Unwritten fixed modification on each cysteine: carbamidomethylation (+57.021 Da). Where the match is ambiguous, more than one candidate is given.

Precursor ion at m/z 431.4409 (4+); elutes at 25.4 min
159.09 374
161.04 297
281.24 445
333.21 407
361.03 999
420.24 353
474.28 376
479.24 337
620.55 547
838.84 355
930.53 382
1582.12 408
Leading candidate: CIHDHHCGSQASSVK
Confidence: low, 60%
Peak labels: 333.21 -> y3; 420.24 -> y4

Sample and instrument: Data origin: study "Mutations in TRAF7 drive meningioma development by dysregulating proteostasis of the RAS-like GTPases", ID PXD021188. Sample from Homo sapiens. Sample conditions: material: primary meningeal cells; extract: tryptic digest, total proteome. The protease here was trypsin. Acquisition instrument: Q Exactive HF.